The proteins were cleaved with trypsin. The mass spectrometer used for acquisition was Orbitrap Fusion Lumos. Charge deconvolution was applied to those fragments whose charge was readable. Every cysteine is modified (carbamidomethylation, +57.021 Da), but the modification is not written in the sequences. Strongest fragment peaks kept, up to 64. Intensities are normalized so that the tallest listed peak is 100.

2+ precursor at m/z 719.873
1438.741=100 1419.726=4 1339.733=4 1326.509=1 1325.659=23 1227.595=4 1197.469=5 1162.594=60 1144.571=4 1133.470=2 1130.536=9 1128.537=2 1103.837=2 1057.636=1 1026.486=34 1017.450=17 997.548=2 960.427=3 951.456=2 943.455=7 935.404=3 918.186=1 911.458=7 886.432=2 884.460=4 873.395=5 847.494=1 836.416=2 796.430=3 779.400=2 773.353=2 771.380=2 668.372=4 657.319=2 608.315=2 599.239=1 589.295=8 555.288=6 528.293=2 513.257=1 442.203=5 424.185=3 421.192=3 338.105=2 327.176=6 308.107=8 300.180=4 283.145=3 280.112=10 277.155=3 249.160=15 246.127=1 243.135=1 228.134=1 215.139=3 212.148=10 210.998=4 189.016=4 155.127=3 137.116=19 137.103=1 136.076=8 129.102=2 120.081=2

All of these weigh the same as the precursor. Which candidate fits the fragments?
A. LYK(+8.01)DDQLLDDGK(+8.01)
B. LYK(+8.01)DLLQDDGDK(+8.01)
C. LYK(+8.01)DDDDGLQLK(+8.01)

A - LYK(+8.01)DDQLLDDGK(+8.01). Matched b and y ions: 17 for A, 10 for B and 8 for C.

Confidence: secure, 99%
Identified fragments:
136.076,imm(Y)
137.116,y1-H2O
155.127,y1
212.148,y2
249.160,a2
277.155,b2
300.180,int YK(+8.01)
327.176,y3
442.203,y4
528.293,b4
555.288,y5
668.372,y6
771.380,b6
779.400,y7-NH3
796.430,y7
884.460,b7
911.458,y8
997.548,b8
1026.486,y9
1162.594,y10
1227.595,b10
1325.659,y11
1438.741,parent